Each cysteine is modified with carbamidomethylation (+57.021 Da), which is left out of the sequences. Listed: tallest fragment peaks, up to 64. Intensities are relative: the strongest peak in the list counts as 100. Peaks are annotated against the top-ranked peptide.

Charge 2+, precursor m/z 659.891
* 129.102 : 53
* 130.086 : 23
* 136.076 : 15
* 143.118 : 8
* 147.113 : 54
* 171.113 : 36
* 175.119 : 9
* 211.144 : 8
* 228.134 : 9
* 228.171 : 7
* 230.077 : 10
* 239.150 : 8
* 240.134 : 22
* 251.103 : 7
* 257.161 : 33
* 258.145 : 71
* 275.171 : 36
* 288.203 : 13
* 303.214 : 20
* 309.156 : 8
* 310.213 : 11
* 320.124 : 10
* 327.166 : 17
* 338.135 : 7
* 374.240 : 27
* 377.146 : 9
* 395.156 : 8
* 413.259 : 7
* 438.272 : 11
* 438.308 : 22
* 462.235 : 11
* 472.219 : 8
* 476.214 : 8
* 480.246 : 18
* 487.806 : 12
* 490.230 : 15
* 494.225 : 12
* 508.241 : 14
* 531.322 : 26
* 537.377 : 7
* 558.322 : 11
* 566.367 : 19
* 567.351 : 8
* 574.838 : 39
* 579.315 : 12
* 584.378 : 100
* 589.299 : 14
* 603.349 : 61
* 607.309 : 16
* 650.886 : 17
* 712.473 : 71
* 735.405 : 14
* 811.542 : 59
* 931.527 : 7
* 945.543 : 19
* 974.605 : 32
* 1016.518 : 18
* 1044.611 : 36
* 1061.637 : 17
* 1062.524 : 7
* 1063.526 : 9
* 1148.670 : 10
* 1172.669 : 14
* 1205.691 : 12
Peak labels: 147.113 y1 +K | 275.171 y2 +Q | 374.240 y3 +V | 584.378 y5 +PI | 712.473 y6 +K | 811.542 y7 +V | 974.605 y8 +Y | 487.806 y8++ | 1061.637 y9 +S | 531.322 y9++ | 1148.670 y10 +S | 574.838 y10++ | 1205.691 y11 +G | 603.349 y11++ | 171.113 b2 +LG | 258.145 b3 +S | 508.241 b5 +SY | 607.309 b6 +V | 735.405 b7 +K | 945.543 b9 +PI | 1044.611 b10 +V | 1172.669 b11 +Q | 129.102 y1-H2O | 130.086 y1-NH3 | 257.161 y2-H2O | 567.351 y5-NH3 | 240.134 b3-H2O | 327.166 b4-H2O | 490.230 b5-H2O | 589.299 b6-H2O | 143.118 a2 | 480.246 a5 | 579.315 a6 | 650.886 precursor-H2O++ | 211.144 int(PI) | 228.134 int(VQ) | 228.171 int(VK) | 251.103 int(SY) | 310.213 int(PIV) | 320.124 int(SSY-H2O) | 338.135 int(SSY) | 395.156 int(GSSY) | 438.272 int(PIVQ) | 438.308 int(VKPI) | 136.076 Y immonium
Assignment: LGSSYVKPIVQK
How sure: 0.99
Not ruled out: none
Molecular formula: C61H103N15O17
Intensity explained: 85%
Observed mass: 1317.767 Da
Order taken from the database: P8-I9

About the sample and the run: Organisms in this study: Sulfurospirillum multivorans and Sulfurospirillum cavolei NBRC 109482. Sample details: material: cells; extract: crude extract, short SDS gel cleanup. The digestion used trypsin. MS/MS on Orbitrap Fusion, fragmentation by HCD.